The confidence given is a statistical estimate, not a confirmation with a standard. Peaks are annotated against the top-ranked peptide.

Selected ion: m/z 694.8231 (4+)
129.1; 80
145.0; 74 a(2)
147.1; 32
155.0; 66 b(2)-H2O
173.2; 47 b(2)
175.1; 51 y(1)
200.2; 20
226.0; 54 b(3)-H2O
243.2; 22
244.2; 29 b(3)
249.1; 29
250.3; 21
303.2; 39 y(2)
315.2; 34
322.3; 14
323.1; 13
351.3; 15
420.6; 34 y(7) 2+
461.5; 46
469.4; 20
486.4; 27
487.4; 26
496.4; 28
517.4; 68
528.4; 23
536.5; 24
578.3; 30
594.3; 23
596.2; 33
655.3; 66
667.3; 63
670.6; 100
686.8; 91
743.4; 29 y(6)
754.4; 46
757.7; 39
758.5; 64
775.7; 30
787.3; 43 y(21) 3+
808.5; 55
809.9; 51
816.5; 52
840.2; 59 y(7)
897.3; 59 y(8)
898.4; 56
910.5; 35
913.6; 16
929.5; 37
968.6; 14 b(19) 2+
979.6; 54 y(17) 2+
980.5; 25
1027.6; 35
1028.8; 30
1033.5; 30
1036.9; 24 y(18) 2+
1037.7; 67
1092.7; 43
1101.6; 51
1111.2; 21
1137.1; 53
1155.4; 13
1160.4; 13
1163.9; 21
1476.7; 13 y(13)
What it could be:
1) ATASSSAQDTDQHLAEHEGPPLTEQR (very high, 99%)
Modifications: none
Chemical formula: C113H178N36O46
Intensity explained: 27%
Backbone bonds with an ion: 11 of 25
Source protein: COP9 signalosome subunit 7B L homeolog isoform X1 (cops7b.L, A0A8J0U824)
Protein positions: 231-256
Species: Xenopus laevis
Observed mass: 2775.263 Da
Stretches of unproven order: A1-T2, S6-Q8, T10-H13, L14-E18, P21-E24

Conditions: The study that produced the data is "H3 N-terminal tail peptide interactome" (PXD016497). The sample is from Xenopus laevis. Conditions of this sample: material: egg extract; extract: biotinylated H3.3 N-terminal tail peptide pull-down, streptavidin beads. Proteins were proteolysed with trypsin. MS/MS on Orbitrap Fusion, fragmentation by HCD. Fragments were measured at unit resolution, so match them within 0.5 m/z.